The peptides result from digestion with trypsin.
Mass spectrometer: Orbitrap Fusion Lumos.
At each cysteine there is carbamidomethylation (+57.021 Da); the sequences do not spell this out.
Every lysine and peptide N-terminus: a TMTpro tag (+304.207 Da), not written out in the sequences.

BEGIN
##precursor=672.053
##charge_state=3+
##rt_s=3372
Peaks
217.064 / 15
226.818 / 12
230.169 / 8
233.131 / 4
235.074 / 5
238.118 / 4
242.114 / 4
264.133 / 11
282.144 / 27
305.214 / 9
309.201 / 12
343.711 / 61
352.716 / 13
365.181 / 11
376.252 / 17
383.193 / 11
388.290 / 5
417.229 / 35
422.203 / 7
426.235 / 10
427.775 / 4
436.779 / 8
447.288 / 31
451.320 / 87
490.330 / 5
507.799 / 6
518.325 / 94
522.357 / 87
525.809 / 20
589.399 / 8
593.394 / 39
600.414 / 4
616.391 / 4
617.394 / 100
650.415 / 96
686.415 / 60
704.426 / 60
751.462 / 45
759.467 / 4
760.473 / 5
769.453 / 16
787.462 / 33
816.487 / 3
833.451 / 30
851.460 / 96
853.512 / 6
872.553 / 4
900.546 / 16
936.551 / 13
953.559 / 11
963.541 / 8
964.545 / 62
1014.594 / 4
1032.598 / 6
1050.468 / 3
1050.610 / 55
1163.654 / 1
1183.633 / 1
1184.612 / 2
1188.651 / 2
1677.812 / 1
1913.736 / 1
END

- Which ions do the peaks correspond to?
    217.064 internal-SM(ox)-18
  235.074 internal-SM(ox)
  305.214 whole tag
  376.252 b1
  447.288 b2
  451.320 y1
  490.330 a3
  518.325 b3
  522.357 y2
  525.809 y8^2
  589.399 a4
  593.394 y3
  617.394 b4
  650.415 y4
  686.415 b5-18
  704.426 b5
  751.462 y5
  787.462 b6-64
  833.451 b6-18
  851.460 b6
  900.546 b7-64
  936.551 a7
  953.559 y7
  964.545 b7
  1032.598 y8-18
  1050.610 y8

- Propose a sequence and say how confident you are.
  1) AAAVSM(ox)IPTTTGAAK (0.99)

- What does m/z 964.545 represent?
  m/z 964.545 is due to b7, that is, the first 7 residues (AAAVSMI), charge 1+.